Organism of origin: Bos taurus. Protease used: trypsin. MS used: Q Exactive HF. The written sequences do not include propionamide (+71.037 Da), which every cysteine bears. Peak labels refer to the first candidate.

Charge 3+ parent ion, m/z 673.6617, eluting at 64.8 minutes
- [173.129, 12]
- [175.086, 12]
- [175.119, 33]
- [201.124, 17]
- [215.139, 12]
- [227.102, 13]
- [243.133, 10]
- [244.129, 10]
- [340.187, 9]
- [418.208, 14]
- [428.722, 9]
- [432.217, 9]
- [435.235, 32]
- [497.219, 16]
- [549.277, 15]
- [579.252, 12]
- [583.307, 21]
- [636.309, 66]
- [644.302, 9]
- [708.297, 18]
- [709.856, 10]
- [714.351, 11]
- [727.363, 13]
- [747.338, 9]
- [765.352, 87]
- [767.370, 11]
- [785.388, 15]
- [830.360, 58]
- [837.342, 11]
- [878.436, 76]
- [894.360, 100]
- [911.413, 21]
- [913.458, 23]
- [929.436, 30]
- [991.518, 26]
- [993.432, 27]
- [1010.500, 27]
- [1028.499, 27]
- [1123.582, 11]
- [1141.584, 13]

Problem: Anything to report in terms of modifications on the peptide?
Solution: Yes - oxidation on M16.

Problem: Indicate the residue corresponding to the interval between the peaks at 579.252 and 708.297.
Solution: Here the gap is 129.045, a match for glutamate (E) with its residue mass of 129.043.

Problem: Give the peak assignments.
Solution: 175.119 (y1 +R); 432.217 (y3 +QE); 579.252 (y4 +M[Oxidation]); 708.297 (y5 +E); 837.342 (y6 +E); 894.360 (y7 +G); 993.432 (y8 +V); 497.219 (y8²⁺); 201.124 (b2 +LS); 913.458 (b10); 830.360 (y7-CH4SO); 929.436 (y8-CH4SO); 644.302 (y12-H2O²⁺); 173.129 (a2)

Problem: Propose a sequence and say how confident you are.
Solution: LSVDEAVAAGLVGEEM[Oxidation]QER
Reliability: confident

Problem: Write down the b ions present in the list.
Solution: b2 and b10.

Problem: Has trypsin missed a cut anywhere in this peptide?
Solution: None.

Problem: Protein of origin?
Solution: Epiplakin 1 (EPPK1, A0A3Q1LMV9), residues 1947 to 1965.

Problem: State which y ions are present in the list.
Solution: y1, y3, y4, y5, y6, y7 and y8.